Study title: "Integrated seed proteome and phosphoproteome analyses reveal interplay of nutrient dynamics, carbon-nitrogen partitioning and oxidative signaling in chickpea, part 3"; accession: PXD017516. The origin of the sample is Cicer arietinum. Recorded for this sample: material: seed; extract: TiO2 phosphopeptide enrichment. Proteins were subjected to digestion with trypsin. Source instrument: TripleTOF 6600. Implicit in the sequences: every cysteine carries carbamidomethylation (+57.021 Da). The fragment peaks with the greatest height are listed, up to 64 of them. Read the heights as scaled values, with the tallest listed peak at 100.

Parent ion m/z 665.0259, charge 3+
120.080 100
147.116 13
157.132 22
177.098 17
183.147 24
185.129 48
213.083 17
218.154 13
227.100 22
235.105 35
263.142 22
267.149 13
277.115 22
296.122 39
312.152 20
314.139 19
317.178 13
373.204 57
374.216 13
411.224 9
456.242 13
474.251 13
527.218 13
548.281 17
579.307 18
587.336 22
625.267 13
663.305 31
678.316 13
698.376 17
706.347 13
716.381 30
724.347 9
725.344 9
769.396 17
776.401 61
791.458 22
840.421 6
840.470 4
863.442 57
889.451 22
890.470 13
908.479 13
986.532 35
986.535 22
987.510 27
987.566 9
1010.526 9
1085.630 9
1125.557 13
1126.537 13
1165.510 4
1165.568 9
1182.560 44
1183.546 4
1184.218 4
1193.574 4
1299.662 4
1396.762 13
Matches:
1. AIVPSEPDVVPLIDACVAK (90%)
Modified residues: only the fixed ones | Theoretical neutral mass: 1992.0602 Da | Error: -2.2 ppm | Share of listed intensity explained: 23% | Cleavages seen: 8 of 18 | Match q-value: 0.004 | Taxon: Cicer arietinum | Measured neutral mass: 1992.056 Da | Residues the ladder does not order: A1-I2, V3-E6, P7-V9, P11-L12, A15-V17, A18-K19
What each peak is: y2 218.15 | y5 548.28 | y6 663.31 | y7 776.40 | y9 986.54 | y13 1396.76 | b2 185.13 | b9 908.48 | b6-H2O 579.31 | b9-H2O 890.47 | a2 157.13 | internal PDVV 411.22